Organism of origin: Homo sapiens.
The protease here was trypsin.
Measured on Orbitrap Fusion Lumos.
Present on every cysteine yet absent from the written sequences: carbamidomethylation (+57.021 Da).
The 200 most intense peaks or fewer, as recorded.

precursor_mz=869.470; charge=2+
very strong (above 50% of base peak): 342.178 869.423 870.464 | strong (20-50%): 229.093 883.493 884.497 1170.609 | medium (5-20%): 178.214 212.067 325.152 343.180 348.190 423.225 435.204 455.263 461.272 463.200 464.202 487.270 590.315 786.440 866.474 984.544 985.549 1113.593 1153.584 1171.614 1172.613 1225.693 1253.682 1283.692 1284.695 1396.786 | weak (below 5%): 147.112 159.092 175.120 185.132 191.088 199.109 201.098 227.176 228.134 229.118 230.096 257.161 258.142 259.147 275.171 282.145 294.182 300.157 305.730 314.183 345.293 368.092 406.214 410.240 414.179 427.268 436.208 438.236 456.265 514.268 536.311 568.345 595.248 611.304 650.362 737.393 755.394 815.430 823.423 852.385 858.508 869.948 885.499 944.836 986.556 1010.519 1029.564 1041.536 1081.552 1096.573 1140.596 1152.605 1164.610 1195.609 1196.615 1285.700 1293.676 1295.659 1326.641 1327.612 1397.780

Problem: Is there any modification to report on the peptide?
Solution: No, none to report.

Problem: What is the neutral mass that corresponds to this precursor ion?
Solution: 1736.925 Da, which is the difference m/z − 1.00728 multiplied by 2.

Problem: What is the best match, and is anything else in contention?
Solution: NNLLLGETPPVEINSK [0.99]

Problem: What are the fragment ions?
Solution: {"147.112": "y1", "199.109": "TP internal", "201.098": "a2", "212.067": "b2-NH3", "227.176": "LL internal", "228.134": "NL internal", "229.093": "b2", "229.118": "VE internal", "230.096": "b2 isotope", "282.145": "LGE-H2O internal", "294.182": "PPV internal", "300.157": "LGE internal", "314.183": "a3", "325.152": "b3-NH3", "342.178": "b3", "343.180": "b3 isotope", "348.190": "y3", "423.225": "PPVE internal", "427.268": "a4", "438.236": "b4-NH3", "455.263": "b4", "456.265": "b4 isotope", "461.272": "y4", "536.311": "PPVEI internal", "568.345": "b5", "590.315": "y5", "737.393": "b7-NH3", "786.440": "y7", "866.474": "y8-NH3", "883.493": "y8", "884.497": "y8 isotope", "885.499": "y8 2nd isotope", "984.544": "y9", "985.549": "y9 isotope", "986.556": "y9 2nd isotope", "1096.573": "y10-NH3", "1113.593": "y10", "1152.605": "y11-H2O", "1153.584": "y11-NH3", "1170.609": "y11", "1171.614": "y11 isotope", "1172.613": "y11 2nd isotope", "1283.692": "y12", "1284.695": "y12 isotope", "1285.700": "y12 2nd isotope", "1396.786": "y13", "1397.780": "y13 isotope"}

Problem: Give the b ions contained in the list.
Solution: b2, b3, b4 and b5.

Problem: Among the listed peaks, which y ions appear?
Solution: y1, y3, y4, y5, y7, y8, y9, y10, y11, y12 and y13.

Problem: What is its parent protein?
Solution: ATP-binding cassette sub-family C member 5 (ABCC5, O15440), residues 782 to 797.

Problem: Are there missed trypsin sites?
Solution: Missed sites: 0.